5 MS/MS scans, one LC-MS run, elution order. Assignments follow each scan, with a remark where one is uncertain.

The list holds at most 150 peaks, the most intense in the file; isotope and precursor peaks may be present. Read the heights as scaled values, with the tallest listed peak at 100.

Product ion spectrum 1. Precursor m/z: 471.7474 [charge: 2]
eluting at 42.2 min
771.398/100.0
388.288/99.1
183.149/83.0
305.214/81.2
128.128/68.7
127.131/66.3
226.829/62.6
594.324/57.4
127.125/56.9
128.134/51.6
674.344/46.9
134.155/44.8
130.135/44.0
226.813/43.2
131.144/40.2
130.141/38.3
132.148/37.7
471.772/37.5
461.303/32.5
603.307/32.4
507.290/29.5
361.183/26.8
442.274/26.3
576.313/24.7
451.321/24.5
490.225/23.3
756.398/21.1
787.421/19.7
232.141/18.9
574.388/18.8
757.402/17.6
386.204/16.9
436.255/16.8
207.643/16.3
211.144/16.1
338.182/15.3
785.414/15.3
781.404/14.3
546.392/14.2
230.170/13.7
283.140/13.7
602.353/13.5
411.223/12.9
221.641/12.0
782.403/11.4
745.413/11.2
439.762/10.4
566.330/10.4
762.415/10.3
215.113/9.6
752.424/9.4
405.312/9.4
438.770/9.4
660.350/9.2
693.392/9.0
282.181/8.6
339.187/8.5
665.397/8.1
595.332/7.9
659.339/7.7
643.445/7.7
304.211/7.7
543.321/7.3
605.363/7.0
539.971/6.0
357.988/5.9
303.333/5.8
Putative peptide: unassigned

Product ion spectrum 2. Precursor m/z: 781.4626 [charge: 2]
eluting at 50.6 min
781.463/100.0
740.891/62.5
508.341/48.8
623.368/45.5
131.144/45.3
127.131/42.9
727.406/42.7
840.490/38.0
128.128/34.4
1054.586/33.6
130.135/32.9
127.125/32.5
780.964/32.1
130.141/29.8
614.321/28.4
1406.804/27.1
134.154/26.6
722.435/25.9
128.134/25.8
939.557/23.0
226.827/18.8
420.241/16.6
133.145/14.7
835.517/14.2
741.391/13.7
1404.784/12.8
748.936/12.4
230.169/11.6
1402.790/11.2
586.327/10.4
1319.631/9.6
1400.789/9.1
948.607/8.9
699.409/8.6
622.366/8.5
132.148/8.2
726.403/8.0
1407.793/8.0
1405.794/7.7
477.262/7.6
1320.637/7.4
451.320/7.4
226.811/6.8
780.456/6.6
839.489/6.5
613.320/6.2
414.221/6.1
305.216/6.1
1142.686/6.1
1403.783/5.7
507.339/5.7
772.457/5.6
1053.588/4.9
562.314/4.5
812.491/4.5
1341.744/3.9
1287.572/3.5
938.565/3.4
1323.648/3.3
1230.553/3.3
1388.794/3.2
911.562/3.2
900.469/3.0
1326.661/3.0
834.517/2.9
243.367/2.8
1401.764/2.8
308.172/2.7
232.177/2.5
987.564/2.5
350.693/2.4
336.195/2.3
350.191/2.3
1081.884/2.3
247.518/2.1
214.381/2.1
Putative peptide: unidentified

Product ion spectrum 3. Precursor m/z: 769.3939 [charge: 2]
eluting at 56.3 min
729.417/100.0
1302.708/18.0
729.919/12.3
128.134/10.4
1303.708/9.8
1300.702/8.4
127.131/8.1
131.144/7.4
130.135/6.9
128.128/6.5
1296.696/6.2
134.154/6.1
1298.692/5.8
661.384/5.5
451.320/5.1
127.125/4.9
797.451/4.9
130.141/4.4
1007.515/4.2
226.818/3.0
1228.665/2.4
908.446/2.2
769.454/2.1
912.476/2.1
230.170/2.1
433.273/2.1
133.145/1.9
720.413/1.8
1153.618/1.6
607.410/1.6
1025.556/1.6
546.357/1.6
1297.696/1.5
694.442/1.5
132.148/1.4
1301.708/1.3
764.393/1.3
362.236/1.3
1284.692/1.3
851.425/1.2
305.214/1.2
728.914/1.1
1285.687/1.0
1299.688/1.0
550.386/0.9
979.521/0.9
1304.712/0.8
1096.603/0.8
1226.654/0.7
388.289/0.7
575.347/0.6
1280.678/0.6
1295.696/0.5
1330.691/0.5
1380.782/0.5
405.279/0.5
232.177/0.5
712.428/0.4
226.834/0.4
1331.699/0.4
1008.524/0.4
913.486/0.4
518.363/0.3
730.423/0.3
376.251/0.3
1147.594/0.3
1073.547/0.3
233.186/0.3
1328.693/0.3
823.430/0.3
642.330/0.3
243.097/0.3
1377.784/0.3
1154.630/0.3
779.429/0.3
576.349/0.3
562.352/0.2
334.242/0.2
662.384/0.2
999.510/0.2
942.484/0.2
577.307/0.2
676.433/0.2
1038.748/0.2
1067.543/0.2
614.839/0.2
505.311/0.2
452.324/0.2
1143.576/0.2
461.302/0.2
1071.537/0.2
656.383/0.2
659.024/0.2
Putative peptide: unassigned

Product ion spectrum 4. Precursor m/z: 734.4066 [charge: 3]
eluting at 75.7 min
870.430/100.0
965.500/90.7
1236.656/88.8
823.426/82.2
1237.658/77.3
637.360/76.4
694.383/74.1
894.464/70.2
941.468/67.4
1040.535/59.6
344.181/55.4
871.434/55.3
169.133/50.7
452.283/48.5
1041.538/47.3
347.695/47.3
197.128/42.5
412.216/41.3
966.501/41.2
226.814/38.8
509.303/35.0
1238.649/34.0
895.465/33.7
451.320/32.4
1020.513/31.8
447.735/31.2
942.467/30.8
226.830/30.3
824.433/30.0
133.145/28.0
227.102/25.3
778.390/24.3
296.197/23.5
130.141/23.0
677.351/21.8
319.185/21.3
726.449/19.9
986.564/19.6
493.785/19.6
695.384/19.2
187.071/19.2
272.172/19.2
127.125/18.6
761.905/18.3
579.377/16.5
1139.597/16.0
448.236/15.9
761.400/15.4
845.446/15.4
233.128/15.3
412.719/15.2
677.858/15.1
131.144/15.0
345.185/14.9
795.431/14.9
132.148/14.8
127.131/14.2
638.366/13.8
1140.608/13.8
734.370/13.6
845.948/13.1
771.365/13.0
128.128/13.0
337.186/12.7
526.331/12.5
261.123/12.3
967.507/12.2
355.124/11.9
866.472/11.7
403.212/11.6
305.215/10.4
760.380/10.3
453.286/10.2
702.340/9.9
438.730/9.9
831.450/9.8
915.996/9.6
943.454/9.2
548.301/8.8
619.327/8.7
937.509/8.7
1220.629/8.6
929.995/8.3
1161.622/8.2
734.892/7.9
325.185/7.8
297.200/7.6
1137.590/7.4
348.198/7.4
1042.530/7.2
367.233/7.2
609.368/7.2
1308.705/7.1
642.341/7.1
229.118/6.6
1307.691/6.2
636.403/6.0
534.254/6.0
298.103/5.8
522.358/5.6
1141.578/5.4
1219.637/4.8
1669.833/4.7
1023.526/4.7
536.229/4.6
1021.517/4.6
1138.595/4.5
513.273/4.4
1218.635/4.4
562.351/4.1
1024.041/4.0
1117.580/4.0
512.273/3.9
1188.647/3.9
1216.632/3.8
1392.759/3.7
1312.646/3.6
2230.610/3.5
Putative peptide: no reliable match
Part of the spectrum fits: (tmtpro)-NEETLEPVPYFQK(tmtpro) [z=3] - 451.32: y1+ | 548.30: b2+ | 579.38: y2+ | 726.45: y3+ | 778.39: b4+ | 986.56: y5+ | 1020.51: b6+ | 1216.63: b8+

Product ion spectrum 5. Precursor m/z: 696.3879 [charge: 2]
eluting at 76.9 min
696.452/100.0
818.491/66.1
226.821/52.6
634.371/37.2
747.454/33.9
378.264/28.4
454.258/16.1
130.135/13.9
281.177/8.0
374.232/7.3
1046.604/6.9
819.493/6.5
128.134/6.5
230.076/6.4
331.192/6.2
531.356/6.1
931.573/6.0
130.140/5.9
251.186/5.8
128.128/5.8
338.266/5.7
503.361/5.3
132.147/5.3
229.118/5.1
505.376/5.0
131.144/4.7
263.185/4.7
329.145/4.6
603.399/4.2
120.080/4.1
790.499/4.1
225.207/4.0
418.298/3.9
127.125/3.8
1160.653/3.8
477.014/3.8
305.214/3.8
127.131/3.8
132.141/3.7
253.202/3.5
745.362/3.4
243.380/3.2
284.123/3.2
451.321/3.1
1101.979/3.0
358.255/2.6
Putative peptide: not identified

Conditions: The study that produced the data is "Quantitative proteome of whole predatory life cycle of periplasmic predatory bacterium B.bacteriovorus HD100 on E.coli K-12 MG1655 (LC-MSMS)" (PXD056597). Origin (species): Bdellovibrio bacteriovorus HD100. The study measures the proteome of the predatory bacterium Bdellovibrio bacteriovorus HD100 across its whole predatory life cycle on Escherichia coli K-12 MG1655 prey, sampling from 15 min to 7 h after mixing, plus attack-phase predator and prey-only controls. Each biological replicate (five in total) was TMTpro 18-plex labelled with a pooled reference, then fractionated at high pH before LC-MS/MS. The sample: strain: HD100 and K-12 MG1655; material: cell pellet; genotype: wild type; medium: Ca/HEPES buffer. The protein sample was treated with trypsin for digestion. These spectra were measured on Orbitrap Fusion Lumos.